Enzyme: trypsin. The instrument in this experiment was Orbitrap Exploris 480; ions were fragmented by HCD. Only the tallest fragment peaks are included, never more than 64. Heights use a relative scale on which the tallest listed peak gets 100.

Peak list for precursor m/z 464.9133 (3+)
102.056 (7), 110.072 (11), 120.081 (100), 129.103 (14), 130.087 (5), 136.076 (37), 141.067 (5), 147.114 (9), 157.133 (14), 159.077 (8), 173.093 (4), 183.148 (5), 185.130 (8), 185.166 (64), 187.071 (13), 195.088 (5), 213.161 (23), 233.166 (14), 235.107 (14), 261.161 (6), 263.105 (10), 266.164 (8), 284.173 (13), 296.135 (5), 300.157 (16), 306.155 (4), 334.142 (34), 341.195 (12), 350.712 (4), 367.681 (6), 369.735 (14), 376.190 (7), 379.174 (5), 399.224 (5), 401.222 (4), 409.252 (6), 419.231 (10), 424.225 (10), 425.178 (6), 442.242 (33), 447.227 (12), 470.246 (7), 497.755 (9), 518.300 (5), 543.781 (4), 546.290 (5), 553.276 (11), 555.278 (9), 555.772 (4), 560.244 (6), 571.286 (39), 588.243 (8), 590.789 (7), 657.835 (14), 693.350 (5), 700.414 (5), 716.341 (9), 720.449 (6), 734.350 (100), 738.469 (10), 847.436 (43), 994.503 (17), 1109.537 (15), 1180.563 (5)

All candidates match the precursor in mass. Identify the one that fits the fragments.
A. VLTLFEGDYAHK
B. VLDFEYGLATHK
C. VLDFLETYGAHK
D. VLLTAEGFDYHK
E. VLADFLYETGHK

E, which is VLADFLYETGHK. Matched b and y fragment ions: 6 for A, 6 for B, 6 for C, 7 for D and 16 for E.

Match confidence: high, 99%
Peaks accounted for: 734.350 -> y6; 120.081 -> Imm-F; 185.166 -> a2; 847.436 -> y7; 571.286 -> y5; 136.076 -> Imm-Y; 334.142 -> ADF internal; 442.242 -> y4; 213.161 -> b2; 994.503 -> y8; 300.157 -> LAD internal; 235.107 -> DF-CO internal; 129.103 -> y1-H2O; 233.166 -> FL-CO internal; 157.133 -> LA-CO internal; 187.071 -> AD internal; 284.173 -> y2; 447.227 -> LADF internal; 341.195 -> y3; 553.276 -> y5-H2O; 110.072 -> Imm-H; 263.105 -> DF internal; 424.225 -> y7++; 716.341 -> y6-H2O; 147.114 -> y1; 497.755 -> y8++; 159.077 -> TG internal; 185.130 -> LA internal; 266.164 -> y2-H2O; 590.789 -> y10++; 102.056 -> Imm-E; 376.190 -> DFL internal; 367.681 -> y6++; 261.161 -> FL internal; 425.178 -> ETGH internal; 195.088 -> GH internal; 518.300 -> a5; 130.087 -> y1-NH3; 141.067 -> TG-H2O internal; 1180.563 -> y10; 546.290 -> b5; 399.224 -> b4; 296.135 -> TGH internal